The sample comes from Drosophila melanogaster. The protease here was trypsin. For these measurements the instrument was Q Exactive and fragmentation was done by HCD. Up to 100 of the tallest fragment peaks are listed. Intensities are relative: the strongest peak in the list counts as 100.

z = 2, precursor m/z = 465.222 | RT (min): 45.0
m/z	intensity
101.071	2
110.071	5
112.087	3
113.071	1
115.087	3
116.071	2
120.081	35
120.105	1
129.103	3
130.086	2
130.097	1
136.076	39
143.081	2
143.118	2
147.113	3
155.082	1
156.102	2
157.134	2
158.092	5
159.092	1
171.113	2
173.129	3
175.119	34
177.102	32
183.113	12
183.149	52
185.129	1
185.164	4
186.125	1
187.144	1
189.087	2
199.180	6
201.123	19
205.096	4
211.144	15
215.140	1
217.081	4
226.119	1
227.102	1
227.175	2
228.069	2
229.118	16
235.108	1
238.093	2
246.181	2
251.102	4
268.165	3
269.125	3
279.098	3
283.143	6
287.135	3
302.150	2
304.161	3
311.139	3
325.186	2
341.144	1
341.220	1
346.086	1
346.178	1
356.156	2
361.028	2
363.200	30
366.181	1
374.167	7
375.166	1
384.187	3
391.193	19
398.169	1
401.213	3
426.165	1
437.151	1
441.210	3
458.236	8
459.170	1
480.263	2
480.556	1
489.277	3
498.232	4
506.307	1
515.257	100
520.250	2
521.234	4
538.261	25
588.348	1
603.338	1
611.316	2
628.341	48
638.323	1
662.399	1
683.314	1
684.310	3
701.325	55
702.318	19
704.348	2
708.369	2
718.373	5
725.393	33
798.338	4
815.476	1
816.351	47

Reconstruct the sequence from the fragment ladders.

The precursor sits at m/z 465.222 with charge 2+, so the neutral mass is 928.429 Da.

Here is the y series, read from the C-terminus and starting from water plus a proton (19.018):
y1 175.119: +156.101 = R
y2 304.161: +129.042 = E
y3 391.193: +87.032 = S
y4 538.261: +147.068 = F
y5 701.325: +163.064 = Y
y6 816.351: +115.026 = D
Intact peptide (MH+) less the final y ion: 113.09 = L/I

The matching peptide is IDYFSER; 928.429 Da is its calculated mass. Note that the steps do not separate L from I.

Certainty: 99%
Identified fragments:
112.087: imm(R-NH3)
120.081: imm(F)
136.076: imm(Y)
158.092: y1-NH3
175.119: y1
201.123: a2
229.118: b2
287.135: y2-NH3
304.161: y2
374.167: b3-H2O
391.193: y3
398.169: internal YFS
426.165: internal DYF
520.250: y4-H2O
521.234: b4-H2O
538.261: y4
683.314: y5-H2O
701.325: y5
798.338: y6-H2O
816.351: y6